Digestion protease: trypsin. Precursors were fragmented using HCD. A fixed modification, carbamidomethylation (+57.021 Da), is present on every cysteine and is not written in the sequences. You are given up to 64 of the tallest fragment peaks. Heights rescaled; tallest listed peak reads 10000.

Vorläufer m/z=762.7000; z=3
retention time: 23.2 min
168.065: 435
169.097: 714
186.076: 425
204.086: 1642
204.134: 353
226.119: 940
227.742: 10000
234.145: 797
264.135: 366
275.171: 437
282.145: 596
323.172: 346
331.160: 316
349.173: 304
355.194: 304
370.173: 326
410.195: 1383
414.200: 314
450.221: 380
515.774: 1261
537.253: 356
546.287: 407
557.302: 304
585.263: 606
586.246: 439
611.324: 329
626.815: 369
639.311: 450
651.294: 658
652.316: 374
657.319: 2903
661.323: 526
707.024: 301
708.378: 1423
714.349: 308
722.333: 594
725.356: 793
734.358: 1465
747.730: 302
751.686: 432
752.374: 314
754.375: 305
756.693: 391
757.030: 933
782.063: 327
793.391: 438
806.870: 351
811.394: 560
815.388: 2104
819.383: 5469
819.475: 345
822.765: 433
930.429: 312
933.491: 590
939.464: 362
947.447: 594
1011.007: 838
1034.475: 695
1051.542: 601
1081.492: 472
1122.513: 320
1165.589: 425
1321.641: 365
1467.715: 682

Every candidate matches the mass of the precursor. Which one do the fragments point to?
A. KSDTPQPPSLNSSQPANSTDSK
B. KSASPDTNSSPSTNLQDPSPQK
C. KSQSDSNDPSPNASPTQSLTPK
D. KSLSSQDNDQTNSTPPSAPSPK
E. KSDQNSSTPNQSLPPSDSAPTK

Option: A; peptide: KSDTPQPPSLNSSQPANSTDSK. Matched ions (b and y): 19 for A, 1 for B, 0 for C, 0 for D and 2 for E.

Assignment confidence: 99%
Annotated peaks: [(169.10, "PA internal"), (226.12, "PQ internal"), (234.15, "y2"), (264.14, "PPS-18 internal"), (282.15, "PPS internal"), (323.17, "PQP internal"), (331.16, "b3"), (349.17, "y3"), (370.17, "PANS internal"), (410.20, "y8^2"), (414.20, "b4-18"), (450.22, "y4"), (537.25, "y5"), (586.25, "PANSTD internal"), (626.82, "b12^2"), (639.31, "b6-18"), (651.29, "y6"), (657.32, "b6"), (661.32, "b13-18^2"), (722.33, "y7"), (725.36, "b14-18^2"), (734.36, "b14^2"), (754.38, "b7"), (756.69, "precursor-18^3"), (757.03, "precursor-17^3"), (806.87, "y16-17^2"), (815.39, "y16^2"), (819.38, "y8"), (930.43, "y9-17"), (947.45, "y9"), (1034.48, "y10"), (1051.54, "b10"), (1165.59, "b11"), (1321.64, "b13-18"), (1467.72, "b14")]